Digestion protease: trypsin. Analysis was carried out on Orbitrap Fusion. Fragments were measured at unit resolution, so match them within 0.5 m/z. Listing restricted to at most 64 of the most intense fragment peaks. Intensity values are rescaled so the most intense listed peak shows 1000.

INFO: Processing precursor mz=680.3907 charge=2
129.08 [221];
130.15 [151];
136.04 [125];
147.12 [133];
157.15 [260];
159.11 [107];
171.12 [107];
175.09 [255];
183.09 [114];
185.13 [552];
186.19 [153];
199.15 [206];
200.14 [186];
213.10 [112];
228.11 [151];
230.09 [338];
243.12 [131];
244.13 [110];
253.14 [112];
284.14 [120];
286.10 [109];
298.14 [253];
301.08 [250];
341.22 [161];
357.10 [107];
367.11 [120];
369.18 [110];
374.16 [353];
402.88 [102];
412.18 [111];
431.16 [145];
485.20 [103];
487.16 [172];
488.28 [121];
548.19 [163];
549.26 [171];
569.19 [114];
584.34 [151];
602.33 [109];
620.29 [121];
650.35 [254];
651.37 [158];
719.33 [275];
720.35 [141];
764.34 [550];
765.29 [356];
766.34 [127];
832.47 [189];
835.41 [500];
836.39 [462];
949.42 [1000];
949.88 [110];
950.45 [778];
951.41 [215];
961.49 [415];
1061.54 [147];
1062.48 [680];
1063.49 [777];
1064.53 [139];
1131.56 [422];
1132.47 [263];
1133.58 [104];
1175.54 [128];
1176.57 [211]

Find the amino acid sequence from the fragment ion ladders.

The neutral mass is 1358.767 Da for the 2+ precursor at m/z 680.3907.

y series read C-terminus first; origin at water plus a proton (19.018):
y1 175.09: +156.07 = R
y3 374.16: +199.07 = a gap, perhaps A + K/Q
y4 487.16: +113.00 = L/I
y5 650.35: +163.19 = Y
y6 764.34: +113.99 = N
y7 835.41: +71.07 = A
y8 949.42: +114.01 = N
y9 1062.48: +113.06 = L/I
y10 1175.54: +113.06 = L/I
End of the y ladder to MH+: 184.23 = a gap, perhaps A + L/I, or P + S

Series: b; read from: N-terminus; start: a proton (1.007):
b2 185.13: +184.12 = a gap, perhaps A + L/I, or P + S
b3 298.14: +113.01 = L/I

Combined: [gap 184.12]LLNANYL[gap 199.07]R. These steps give only the mass of each gap. Each L may be isoleucine.

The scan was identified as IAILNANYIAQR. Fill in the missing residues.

The gap of 184.12 is IA, calculated 184.121.
The gap of 199.07 is AQ, calculated 199.096.
Calculated mass 1358.767 Da; observed 1358.767 Da.

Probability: 0.99
Assignments: imm(Y) at 136.04; a2 or y1-H2O at 157.15; y1 at 175.09; b2 at 185.13; y2-NH3 at 286.10; b3 at 298.14; y3-NH3 at 357.10; y3 at 374.16; y4 at 487.16; y5 at 650.35; y6 at 764.34; y7 at 835.41; y8 at 949.42; y9 at 1062.48; y10 at 1175.54